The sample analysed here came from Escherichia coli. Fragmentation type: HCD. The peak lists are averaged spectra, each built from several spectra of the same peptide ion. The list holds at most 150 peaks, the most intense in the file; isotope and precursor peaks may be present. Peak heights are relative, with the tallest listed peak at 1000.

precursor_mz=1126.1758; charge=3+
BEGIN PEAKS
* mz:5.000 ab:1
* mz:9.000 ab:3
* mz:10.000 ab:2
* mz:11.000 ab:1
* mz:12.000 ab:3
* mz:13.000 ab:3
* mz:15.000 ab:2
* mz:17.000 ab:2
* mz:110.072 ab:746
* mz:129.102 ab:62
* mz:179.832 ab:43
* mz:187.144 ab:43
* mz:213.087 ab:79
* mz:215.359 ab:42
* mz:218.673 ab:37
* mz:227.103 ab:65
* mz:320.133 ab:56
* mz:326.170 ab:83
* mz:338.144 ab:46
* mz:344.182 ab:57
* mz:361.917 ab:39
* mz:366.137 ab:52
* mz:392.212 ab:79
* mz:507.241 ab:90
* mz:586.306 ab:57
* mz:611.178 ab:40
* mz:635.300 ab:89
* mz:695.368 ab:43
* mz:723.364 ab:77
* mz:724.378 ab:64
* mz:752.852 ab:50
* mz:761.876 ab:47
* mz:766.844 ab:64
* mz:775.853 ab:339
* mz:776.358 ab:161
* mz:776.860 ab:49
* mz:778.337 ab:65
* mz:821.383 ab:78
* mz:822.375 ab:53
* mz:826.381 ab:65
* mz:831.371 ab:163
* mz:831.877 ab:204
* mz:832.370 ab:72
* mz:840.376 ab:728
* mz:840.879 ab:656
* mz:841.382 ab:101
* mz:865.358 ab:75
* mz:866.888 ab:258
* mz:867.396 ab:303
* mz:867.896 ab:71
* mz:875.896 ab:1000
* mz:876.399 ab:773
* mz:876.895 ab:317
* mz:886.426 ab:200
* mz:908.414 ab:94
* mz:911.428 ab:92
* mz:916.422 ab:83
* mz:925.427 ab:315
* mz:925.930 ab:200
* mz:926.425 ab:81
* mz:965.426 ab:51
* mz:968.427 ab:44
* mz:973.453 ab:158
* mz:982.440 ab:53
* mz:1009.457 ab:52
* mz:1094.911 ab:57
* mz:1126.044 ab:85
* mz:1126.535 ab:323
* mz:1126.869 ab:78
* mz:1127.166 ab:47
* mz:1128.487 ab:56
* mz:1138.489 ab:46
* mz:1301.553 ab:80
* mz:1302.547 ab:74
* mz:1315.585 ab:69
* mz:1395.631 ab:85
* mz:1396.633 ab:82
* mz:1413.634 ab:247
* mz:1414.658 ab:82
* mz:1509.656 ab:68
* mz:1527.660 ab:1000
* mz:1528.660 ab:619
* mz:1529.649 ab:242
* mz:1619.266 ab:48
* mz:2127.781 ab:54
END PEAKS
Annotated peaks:
392.212: y4
507.241: y5 +D
635.300: y6 +Q
821.383: y7 +W
908.414: y8 +S
1009.457: y9 +T
1138.489: y10 +E
1301.553: y11 +Y
1527.660: y13 +PE
982.440: y17²⁺
344.182: b3 +ETL
586.306: b5 +LE
723.364: b6 +H
886.426: b7 +Y
973.453: b8 +S
1413.634: b12
775.853: b13²⁺ +H
840.376: b14²⁺ +E
875.896: b15²⁺ +A
925.427: b16²⁺ +V
129.102: y1-H2O
1509.656: y13-H2O
213.087: b2-H2O
326.170: b3-H2O
1395.631: b12-H2O
766.844: b13-H2O²⁺
831.371: b14-H2O²⁺
866.888: b15-H2O²⁺
916.422: b16-H2O²⁺
695.368: a6
227.103: int(PE)
320.133: int(HEA-H2O)
338.144: int(HEA)
110.072: immonium H
724.378: b6 isotope
776.358: b13²⁺ isotope
776.860: b13²⁺ 2nd isotope
822.375: y7 isotope
831.877: b14-H2O²⁺ isotope
832.370: b14-H2O²⁺ 2nd isotope
840.879: b14²⁺ isotope
841.382: b14²⁺ 2nd isotope
867.396: b15-H2O²⁺ isotope
867.896: b15-H2O²⁺ 2nd isotope
876.399: b15²⁺ isotope
876.895: b15²⁺ 2nd isotope
925.930: b16²⁺ isotope
926.425: b16²⁺ 2nd isotope
1302.547: y11 isotope
1396.633: b12-H2O isotope
1414.658: b12 isotope
1528.660: y13 isotope
1529.649: y13 2nd isotope
Ranking:
  ETLLEHYSPDEVHEAVPEYETSWQDTSGK, probability 99%
Formula: C148H214N36O55
Calculated mass: 3375.5055 Da
Explained intensity: 87%
Protein: Type I restriction enzyme EcoKI endonuclease subunit (hsdR, P08956)
Protein positions: 341-369
Organism: Escherichia coli
Order taken from the database: E1-L3, L4-E5, P9-V12, P17-E18, T26-K29